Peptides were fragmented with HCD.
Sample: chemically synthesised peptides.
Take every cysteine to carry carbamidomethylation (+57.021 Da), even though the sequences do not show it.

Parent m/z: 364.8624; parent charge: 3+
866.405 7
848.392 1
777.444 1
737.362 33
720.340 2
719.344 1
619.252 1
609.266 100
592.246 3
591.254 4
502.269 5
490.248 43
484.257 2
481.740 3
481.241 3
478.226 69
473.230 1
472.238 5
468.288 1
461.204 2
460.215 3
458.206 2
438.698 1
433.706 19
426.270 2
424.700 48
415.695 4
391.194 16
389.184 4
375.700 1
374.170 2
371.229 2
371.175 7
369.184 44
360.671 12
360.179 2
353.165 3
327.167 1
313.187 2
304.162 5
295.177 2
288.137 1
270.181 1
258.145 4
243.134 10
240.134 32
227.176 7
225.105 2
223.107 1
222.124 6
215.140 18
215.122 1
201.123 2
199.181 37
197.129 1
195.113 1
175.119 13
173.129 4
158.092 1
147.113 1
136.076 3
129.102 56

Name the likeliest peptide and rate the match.
LLEKMSSER - very strong

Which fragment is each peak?
y1-NH3 = 158.092 | y1 = 175.119 | a2 = 199.181 | int LE-CO = 215.140 | b2 = 227.176 | int EK-H2O = 240.134 | int LE = 243.134 | int EK = 258.145 | y2 = 304.162 | y8³⁺ = 327.167 | y6-H2O²⁺ = 360.179 | y6-NH3²⁺ = 360.671 | y6²⁺ = 369.184 | int EKM-H2O = 371.175 | int LEK = 371.229 | y3-NH3 = 374.170 | int EKM = 389.184 | y3 = 391.194 | y7-H2O²⁺ = 424.700 | y7²⁺ = 433.706 | y4-H2O = 460.215 | y4-NH3 = 461.204 | y4 = 478.226 | y8-H2O²⁺ = 481.241 | y8-NH3²⁺ = 481.740 | y8²⁺ = 490.248 | int LEKM = 502.269 | y5-H2O = 591.254 | y5 = 609.266 | y6-NH3 = 720.340 | y6 = 737.362 | y7-H2O = 848.392 | y7 = 866.405